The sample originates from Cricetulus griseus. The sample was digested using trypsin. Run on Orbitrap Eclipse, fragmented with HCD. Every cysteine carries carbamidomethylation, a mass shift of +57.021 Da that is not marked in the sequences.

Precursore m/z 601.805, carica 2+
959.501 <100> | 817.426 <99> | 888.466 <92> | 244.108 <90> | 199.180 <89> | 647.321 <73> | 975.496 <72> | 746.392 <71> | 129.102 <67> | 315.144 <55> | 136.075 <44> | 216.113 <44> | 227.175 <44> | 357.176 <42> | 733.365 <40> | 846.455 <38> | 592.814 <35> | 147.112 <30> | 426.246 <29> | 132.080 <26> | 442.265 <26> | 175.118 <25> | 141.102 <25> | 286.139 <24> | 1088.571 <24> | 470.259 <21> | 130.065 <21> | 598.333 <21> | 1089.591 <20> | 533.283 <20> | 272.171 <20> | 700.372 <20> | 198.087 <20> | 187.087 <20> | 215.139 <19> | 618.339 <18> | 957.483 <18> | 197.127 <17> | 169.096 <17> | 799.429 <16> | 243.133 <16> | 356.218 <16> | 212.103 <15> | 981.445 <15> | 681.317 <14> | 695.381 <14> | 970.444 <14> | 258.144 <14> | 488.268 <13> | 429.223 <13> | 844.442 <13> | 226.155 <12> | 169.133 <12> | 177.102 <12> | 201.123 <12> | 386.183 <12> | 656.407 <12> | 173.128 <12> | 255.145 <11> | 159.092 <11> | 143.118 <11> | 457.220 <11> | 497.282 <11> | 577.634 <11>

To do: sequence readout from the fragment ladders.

The precursor at m/z 601.805, charge 2+, has a neutral mass of 1201.595 Da.

In the y series, reading runs from the C-terminus and begins at water plus a proton (19.018):
y1 175.118: +156.100 = R
y2 272.171: +97.053 = P
y4 533.283: +261.112 = a mass that would fit F + N
y5 647.321: +114.038 = N
y6 746.392: +99.071 = V
y7 817.426: +71.034 = A
y8 888.466: +71.040 = A
y9 959.501: +71.035 = A
MH+ exceeds the last y ion by 243.10, corresponding to a mass that would fit D + Q, or E + N, or G + W

b ions, from the N-terminus, starting at a proton (1.007):
b2 244.108: +243.101 = a mass that would fit D + Q, or E + N, or G + W
b3 315.144: +71.036 = A
b4 386.183: +71.039 = A
b5 457.220: +71.037 = A

Combined: <gap 243.101>AAAVN<gap 261.112>PR. These steps give only the mass of each gap.

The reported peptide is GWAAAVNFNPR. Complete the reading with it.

GW accounts for the 243.101 gap (calc. 243.101).
FN accounts for the 261.112 gap (calc. 261.111).
Whole peptide: calculated 1201.599 Da, measured 1201.595.

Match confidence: almost certain, 99%
Peak annotations:
- y1, 175.118
- y2, 272.171
- y4, 533.283
- y5, 647.321
- y6, 746.392
- y7, 817.426
- y8, 888.466
- y9, 959.501
- b2, 244.108
- b3, 315.144
- b4, 386.183
- b5, 457.220
- y2-NH3, 255.145
- a2, 216.113
- a5, 429.223
- imm. W, 159.092